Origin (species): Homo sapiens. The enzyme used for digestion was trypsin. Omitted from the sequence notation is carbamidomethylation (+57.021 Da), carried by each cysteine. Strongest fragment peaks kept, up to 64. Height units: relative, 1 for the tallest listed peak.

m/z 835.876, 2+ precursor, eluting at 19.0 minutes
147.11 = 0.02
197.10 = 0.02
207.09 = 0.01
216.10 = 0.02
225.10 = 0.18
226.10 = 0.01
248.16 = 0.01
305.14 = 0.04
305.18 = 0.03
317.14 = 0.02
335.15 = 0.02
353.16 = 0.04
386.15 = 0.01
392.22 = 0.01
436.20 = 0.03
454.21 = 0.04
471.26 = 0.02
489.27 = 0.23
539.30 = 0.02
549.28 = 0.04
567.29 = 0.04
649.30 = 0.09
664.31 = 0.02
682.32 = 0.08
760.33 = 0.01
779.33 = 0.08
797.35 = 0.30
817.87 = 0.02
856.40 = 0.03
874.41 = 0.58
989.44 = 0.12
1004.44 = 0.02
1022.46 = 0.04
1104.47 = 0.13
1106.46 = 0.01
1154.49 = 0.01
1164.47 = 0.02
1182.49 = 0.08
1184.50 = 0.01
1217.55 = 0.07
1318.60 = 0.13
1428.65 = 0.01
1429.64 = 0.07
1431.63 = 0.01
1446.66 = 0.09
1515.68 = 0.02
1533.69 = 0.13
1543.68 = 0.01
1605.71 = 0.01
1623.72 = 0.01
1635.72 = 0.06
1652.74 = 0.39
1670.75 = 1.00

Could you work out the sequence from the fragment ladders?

The precursor has m/z 835.876 and charge 2+, which gives a neutral mass of 1669.737 Da.

We read the y series from the C-terminus, starting from water plus a proton (19.018):
y1 147.11: +128.09 = K
y2 248.16: +101.05 = T
y3 305.18: +57.02 = G
y4 392.22: +87.04 = S
y5 489.27: +97.05 = P
y6 649.30: +160.03 = C(+57.02)
y8 874.41: +225.11 = a mass that would fit P + Q
y9 989.44: +115.03 = D
y10 1104.47: +115.03 = D
y11 1217.55: +113.08 = L/I
y12 1318.60: +101.05 = T
y13 1446.66: +128.06 = Q
y14 1533.69: +87.03 = S
Last y -> MH+ (whole peptide): 137.05 = H

b ladder, read from the N-terminal end, beginning with a proton (1.007):
b2 225.10: +224.09 = a mass that would fit H + S
b3 353.16: +128.06 = Q
b4 454.21: +101.05 = T
b5 567.29: +113.08 = L/I
b6 682.32: +115.03 = D
b7 797.35: +115.03 = D
b9 1022.46: +225.11 = a mass that would fit P + Q
b10 1182.49: +160.03 = C(+57.02)

Putting the steps together: HSQTLDD<gap 225.11>CPSGTK. This is not a full sequence. Any L could be I.

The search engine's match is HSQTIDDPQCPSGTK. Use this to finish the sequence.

Gap 225.11 -> PQ (225.111)
The peptide's calculated mass is 1669.737 Da.

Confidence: 99%
Fragment annotation:
mz,ion
147.11,y(1)
197.10,a(2)
207.09,b(2)-H2O
216.10,internal SQ
225.10,b(2)
248.16,y(2)
305.18,y(3)
335.15,b(3)-H2O
353.16,b(3)
386.15,internal PQC
392.22,y(4)
436.20,b(4)-H2O
454.21,b(4)
471.26,y(5)-H2O
489.27,y(5)
539.30,a(5)
549.28,b(5)-H2O
567.29,b(5)
649.30,y(6)
664.31,b(6)-H2O
682.32,b(6)
760.33,y(7)-NH3
779.33,b(7)-H2O
797.35,b(7)
856.40,y(8)-H2O
874.41,y(8)
989.44,y(9)
1004.44,b(9)-H2O
1022.46,b(9)
1104.47,y(10)
1154.49,a(10)
1164.47,b(10)-H2O
1182.49,b(10)
1217.55,y(11)
1318.60,y(12)
1428.65,y(13)-H2O
1429.64,y(13)-NH3
1446.66,y(13)
1515.68,y(14)-H2O
1533.69,y(14)
1670.75,p